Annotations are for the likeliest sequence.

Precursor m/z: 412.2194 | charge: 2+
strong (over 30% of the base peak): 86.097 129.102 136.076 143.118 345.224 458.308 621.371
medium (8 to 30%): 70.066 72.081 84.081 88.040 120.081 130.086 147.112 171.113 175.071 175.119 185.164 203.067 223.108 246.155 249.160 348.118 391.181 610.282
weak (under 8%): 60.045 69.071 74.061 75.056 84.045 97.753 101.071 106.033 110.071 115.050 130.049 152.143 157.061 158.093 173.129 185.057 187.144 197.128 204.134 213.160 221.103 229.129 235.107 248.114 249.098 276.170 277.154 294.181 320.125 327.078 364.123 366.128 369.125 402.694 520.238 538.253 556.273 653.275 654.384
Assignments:
y1 +R 175.12
y2 +A 246.16
y3 +V 345.22
y4 +L 458.31
y5 +Y 621.37
b2 +DS 203.07
b3 +Y 366.13
y1-NH3 158.09
y2-NH3 229.13
b2-H2O 185.06
b3-H2O 348.12
a1 88.04
a2 175.07
internal-VA-CO 143.12
internal-VA 171.11
internal-LV-CO 185.16
internal-LV 213.16
internal-YL-CO 249.16
internal-YL 277.15
immonium S 60.05
immonium V 72.08
immonium L/I 86.10
immonium Y 136.08
Sequence: DSYLVAR
Reliability: secure, 99%
Alternative assignments: none in contention
Chemical formula: C36H58N10O12
Precursor mass error: +0.8 ppm
Explained intensity: 66%
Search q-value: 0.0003
From protein: beta-galactosidase (BKM63_11295, A0A1J7BU21)
Protein positions: 230-236
Measured neutral mass: 822.424 Da
Order not shown by the fragments: D1-S2

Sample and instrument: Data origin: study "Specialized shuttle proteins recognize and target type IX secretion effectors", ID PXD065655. The sample was prepared from Flavobacterium johnsoniae. The sample: strain: CJ1827 (streptomycin-resistant derivative of ATCC 17061); material: cell lysate; medium: Casitone Yeast Extract (CYE); extract: anti-GFP co-immunoprecipitation after DSSO cross-linking. The peptides result from digestion with trypsin. Data acquired on Q Exactive Plus. These are deconvoluted peaks, so an ion of higher charge, the precursor included, can appear at its 1+ m/z.